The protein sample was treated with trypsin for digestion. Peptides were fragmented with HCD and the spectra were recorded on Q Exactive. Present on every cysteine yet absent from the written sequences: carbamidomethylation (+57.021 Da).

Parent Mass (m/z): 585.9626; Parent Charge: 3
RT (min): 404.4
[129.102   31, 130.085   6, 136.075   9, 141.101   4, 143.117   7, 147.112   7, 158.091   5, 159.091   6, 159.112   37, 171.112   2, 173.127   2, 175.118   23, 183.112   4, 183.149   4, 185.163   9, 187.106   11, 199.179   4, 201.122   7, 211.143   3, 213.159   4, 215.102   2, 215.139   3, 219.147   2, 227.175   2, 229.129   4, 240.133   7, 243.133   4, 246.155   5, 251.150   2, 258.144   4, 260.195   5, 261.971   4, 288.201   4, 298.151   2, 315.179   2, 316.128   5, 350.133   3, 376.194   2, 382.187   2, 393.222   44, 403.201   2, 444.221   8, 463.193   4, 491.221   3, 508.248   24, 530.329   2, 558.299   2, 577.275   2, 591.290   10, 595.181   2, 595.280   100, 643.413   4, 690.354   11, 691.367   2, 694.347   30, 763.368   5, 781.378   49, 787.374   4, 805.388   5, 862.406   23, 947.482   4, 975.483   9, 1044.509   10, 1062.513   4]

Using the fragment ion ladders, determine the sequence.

For the precursor at m/z 585.9626 in charge state 3+, the neutral mass is 1754.866 Da.

y ladder from the C-terminus, baseline water + proton = 19.018:
y1 175.118: +156.100 = R
y2 246.155: +71.037 = A
y3 393.222: +147.067 = F
y4 508.248: +115.026 = D
y5 595.280: +87.032 = S
y6 694.347: +99.067 = V
y7 781.378: +87.031 = S
Going from the last y ion to the whole peptide (MH+): 974.50 = an unassigned stretch

We read the b series from the N-terminus, starting from a proton (1.007):
b2 315.179: +314.172 = possibly K + W (order not shown)
b3 444.221: +129.042 = E
b4 591.290: +147.069 = F
b5 690.354: +99.064 = V
b6 805.388: +115.034 = a gap consistent with D
b7 862.406: +57.018 = G
b8 975.483: +113.077 = L/I
b9 1062.513: +87.030 = S

Result: {314.172}EFV{115.034}GLSVSDFAR, incomplete where a mass is shown. Mass does not tell L from I, so L stands for either.

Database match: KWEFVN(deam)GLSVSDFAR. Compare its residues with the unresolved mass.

KW accounts for the 314.172 gap (calc. 314.174).
N(deam) accounts for the 115.034 gap (calc. 115.027).
Its calculated mass is 1754.863 Da, and the precursor gives 1754.866.

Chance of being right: 99%
Peak assignments: GL-CO internal = 143.117, y1-NH3 = 158.091, imm W = 159.091, SV-CO internal = 159.112, GL internal = 171.112, LS-CO internal = 173.127, y1 = 175.118, LS-H2O internal = 183.112, SV internal = 187.106, LS internal = 201.122, VN(deam) internal = 215.102, y2-NH3 = 229.129, GLS-H2O internal = 240.133, y2 = 246.155, GLS internal = 258.144, b2-NH3 = 298.151, b2 = 315.179, WE internal = 316.128, SDF internal = 350.133, y3-NH3 = 376.194, y7-H2O 2+ = 382.187, y3 = 393.222, b3 = 444.221, WEF internal = 463.193, y4-NH3 = 491.221, y4 = 508.248, y5-H2O = 577.275, b4 = 591.290, y5 = 595.280, b5 = 690.354, y6 = 694.347, y7-H2O = 763.368, y7 = 781.378, b6-H2O = 787.374, b6 = 805.388, b7 = 862.406, b8 = 975.483, b9-H2O = 1044.509, b9 = 1062.513